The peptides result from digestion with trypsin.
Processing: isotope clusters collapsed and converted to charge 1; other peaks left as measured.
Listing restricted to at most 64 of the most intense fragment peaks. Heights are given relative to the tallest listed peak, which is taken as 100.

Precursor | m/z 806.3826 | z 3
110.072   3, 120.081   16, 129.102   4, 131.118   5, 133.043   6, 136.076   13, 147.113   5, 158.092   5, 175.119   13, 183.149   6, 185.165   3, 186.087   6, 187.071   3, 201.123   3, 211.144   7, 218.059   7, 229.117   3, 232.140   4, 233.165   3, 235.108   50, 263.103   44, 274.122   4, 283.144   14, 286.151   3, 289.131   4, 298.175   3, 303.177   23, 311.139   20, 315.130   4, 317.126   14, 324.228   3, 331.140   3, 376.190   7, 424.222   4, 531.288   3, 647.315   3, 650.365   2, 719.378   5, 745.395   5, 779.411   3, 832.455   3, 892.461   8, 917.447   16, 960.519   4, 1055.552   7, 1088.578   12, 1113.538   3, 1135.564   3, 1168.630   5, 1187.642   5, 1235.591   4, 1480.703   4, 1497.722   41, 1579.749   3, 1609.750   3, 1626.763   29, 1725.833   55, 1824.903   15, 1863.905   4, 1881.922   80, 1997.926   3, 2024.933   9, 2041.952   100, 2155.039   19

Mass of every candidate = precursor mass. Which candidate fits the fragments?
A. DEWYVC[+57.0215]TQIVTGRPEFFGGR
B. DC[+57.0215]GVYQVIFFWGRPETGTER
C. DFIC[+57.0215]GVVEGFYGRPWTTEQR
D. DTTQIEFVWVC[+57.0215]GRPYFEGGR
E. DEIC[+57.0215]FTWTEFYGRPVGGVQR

It's C: DFIC[+57.0215]GVVEGFYGRPWTTEQR.

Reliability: high
Assigned peaks: y17 2041.952 | y16 1881.922 | y14 1725.833 | a2 235.108 | b2 263.103 | y12 1497.722 | y13 1626.763 | y2 303.177 | internal FY 311.139 | y18 2155.039 | y7 917.447 | immonium F 120.081 | y15 1824.903 | internal C[+57.0215]GV 317.126 | internal FY-28 283.144 | immonium Y 136.076 | y1 175.119 | y17-17 2024.933 | internal C[+57.0215]G 218.059 | b3 376.190 | immonium C(cam) 133.043 | y1-17 158.092 | y12-17 1480.703 | internal IC[+57.0215] 274.122 | y16-18 1863.905 | y10(2+) 647.315 | internal VE-28 201.123 | internal VE 229.117 | internal EG 187.071 | y9-17 1113.538 | y2-17 286.151 | y13-17 1609.750